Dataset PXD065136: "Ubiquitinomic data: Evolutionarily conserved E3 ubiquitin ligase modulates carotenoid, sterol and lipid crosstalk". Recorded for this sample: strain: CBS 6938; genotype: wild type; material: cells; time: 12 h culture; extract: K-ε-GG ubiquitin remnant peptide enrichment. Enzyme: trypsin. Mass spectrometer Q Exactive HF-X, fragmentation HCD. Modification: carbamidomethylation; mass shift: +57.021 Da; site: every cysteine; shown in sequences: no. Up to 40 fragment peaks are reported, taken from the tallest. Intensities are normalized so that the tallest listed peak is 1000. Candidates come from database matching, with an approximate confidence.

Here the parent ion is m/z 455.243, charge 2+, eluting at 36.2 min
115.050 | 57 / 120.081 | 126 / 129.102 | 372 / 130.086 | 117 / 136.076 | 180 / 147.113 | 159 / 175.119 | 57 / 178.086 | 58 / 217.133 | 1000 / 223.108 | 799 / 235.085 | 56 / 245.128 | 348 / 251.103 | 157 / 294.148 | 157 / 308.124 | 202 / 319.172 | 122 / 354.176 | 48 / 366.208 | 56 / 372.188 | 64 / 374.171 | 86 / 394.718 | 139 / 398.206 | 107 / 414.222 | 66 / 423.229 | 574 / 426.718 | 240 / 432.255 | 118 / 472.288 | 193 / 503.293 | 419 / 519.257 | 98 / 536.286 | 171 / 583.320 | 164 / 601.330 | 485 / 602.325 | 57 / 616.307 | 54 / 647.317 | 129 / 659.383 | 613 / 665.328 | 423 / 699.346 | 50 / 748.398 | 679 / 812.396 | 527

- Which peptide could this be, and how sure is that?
  SYGVAIGSR
P(correct): 0.99

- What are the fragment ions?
  a2 at 223.108 | y7 at 659.383 | y5 at 503.293 | b3 at 308.124 | Imm-Y at 136.076 | b2 at 251.103 | y3 at 319.172 | y4 at 432.255 | y1 at 175.119

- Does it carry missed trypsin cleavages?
  Zero.

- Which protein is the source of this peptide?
  dolichyl-phosphate beta-glucosyltransferase (A0A0F7SKU9), residues 284 to 292.

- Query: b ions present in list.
  b2 and b3.

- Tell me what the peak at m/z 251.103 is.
  The signal at m/z 251.103 is annotated b2: the first 2 residues (SY), charge 1+.